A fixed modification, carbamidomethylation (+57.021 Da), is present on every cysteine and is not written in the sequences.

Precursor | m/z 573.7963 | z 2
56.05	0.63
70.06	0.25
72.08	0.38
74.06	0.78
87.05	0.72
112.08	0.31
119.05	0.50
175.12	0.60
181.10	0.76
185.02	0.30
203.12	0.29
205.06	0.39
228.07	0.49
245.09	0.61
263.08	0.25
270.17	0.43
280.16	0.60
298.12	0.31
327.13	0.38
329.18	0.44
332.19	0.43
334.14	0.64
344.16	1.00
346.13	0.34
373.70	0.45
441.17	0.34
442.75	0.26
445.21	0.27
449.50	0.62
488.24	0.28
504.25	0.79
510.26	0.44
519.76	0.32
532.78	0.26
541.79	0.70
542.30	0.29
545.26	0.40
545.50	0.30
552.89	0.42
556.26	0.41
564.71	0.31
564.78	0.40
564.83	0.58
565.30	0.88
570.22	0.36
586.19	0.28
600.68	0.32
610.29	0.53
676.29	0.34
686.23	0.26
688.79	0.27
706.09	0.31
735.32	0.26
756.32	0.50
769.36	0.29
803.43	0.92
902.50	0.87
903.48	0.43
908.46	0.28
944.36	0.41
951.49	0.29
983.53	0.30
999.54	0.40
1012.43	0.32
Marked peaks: 175.12 -> y1 +R, 803.43 -> y7, 902.50 -> y8 +V, 245.09 -> b2 +M[+15.9949]P, 344.16 -> b3 +V, 445.21 -> b4 +T, 442.75 -> y8-H2O²⁺, 181.10 -> b2-CH4SO, 564.78 -> precursor-H2O²⁺, 70.06 -> immonium P, 72.08 -> immonium V, 74.06 -> immonium T
Rank 1: M[+15.9949]PVTEDLLGR [99%]
Modified residues: oxidation on M1 | Precursor error: +2.6 ppm | Explained intensity: 25% | Bond coverage: 4 of 9 | Protein's organism: Haloferax mediterranei | Precursor neutral mass: 1145.578 Da | Order not fixed by the main ion series: M1-P2, E5-G9

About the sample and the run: Derived from Haloferax mediterranei ATCC 33500. Recorded for this sample: strain: R-4 (ATCC 33500); material: membrane fraction (detergent micelles); genotype: wild type; treatment: anaerobic with 50 mM nitrate (denitrifying); time: 6 days anaerobic incubation; medium: 20% salt water with 0.5% yeast extract; extract: Triton X-100 solubilised membrane proteins; method: reversed-phase peptide LC, positive ESI QTOF, Auto MS/MS. Protease used: trypsin. Acquired with CID fragmentation.